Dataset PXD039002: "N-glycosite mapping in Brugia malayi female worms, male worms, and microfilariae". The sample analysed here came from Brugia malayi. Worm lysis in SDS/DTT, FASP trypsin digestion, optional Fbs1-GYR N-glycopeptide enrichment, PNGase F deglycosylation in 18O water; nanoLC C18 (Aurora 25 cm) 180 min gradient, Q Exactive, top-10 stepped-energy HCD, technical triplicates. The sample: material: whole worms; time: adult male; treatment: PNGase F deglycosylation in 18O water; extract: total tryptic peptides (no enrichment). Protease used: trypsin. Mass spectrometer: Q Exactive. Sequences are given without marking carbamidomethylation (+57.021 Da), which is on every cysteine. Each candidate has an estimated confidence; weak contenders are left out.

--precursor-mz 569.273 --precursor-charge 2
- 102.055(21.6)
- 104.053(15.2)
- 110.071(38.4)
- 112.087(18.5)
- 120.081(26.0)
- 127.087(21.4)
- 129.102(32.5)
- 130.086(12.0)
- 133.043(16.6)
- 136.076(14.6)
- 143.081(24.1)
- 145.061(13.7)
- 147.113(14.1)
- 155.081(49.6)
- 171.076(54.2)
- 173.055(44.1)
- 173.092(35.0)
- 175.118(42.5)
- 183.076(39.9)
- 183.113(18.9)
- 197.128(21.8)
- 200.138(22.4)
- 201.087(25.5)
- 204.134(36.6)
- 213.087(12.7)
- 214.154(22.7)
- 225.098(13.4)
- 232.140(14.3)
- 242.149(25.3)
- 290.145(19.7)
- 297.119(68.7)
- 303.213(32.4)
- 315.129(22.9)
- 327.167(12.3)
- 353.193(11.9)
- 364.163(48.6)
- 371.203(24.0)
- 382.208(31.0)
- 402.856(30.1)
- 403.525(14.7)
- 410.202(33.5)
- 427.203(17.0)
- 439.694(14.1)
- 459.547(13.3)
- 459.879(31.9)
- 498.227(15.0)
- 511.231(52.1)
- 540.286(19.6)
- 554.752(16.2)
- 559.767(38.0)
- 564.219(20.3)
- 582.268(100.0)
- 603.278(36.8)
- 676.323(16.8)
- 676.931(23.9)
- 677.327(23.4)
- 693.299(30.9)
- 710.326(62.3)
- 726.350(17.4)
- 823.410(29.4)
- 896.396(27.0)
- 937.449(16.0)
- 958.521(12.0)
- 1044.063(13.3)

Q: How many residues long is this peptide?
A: A total of 10 residues.

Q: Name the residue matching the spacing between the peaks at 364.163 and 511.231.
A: The separation is 147.068, consistent with phenylalanine (F) at residue mass 147.068.

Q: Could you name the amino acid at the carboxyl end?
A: K, lysine.

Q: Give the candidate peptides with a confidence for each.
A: EANLQAFCGK [99%]

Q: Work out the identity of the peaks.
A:
102.06  a(1)
120.08  immonium F
129.10  y(1)-H2O
130.09  y(1)-NH3
133.04  immonium C(cam)
147.11  y(1)
173.09  a(2)
183.08  b(2)-H2O
201.09  b(2)
204.13  y(2)
297.12  b(3)-H2O
315.13  b(3)
364.16  y(3)
410.20  b(4)-H2O
511.23  y(4)
582.27  y(5)
693.30  y(6)-NH3
710.33  y(6)
823.41  y(7)
937.45  y(8)

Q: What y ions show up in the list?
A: y1, y2, y3, y4, y5, y6, y7 and y8.